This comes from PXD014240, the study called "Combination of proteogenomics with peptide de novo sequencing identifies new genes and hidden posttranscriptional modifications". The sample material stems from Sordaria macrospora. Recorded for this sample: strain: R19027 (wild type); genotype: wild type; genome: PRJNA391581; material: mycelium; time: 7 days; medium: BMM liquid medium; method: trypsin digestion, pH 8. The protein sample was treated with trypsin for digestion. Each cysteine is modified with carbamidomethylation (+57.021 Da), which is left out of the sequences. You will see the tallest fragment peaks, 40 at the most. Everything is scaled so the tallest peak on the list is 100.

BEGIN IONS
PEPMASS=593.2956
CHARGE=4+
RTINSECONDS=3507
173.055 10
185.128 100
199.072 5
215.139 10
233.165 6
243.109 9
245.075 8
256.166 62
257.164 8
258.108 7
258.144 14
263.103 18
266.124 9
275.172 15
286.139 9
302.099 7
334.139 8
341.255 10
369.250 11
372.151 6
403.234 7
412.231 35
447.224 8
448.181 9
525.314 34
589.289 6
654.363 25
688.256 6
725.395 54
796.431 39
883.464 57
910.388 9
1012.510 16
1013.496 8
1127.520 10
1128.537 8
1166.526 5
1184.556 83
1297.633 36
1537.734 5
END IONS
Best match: AIAIFDANQELGDESAAELHQK - 0.99
Mods: none | Calculated monoisotopic mass: 2369.1499 Da | Precursor mass error: +1.4 ppm | Explained intensity: 88% | Bond coverage: 13 of 21 | From protein: D-arabinitol 2-dehydrogenase (SMACR_06320, A0A8S8ZYX7) | Protein's organism: Sordaria macrospora | Residues whose order the peaks leave open: A1-I2, F5-E10, G12-D13, Q21-K22
Peaks accounted for: 185.128 = b2; 1184.556 = y11; 256.166 = b3; 883.464 = y8; 725.395 = y6; 796.431 = y7; 1297.633 = y12; 412.231 = y3; 525.314 = y4; 654.363 = y5; 263.103 = FD internal; 1012.510 = y9; 275.172 = y2; 258.144 = y2-NH3; 369.250 = b4; 341.255 = a4; 173.055 = GD internal; 243.109 = NQ internal; 286.139 = LGD internal; 266.124 = HQ internal; 448.181 = FDAN internal; 245.075 = DE internal; 447.224 = AIFD internal; 334.139 = FDA internal; 258.108 = QE internal; 302.099 = GDE internal; 372.151 = NQE internal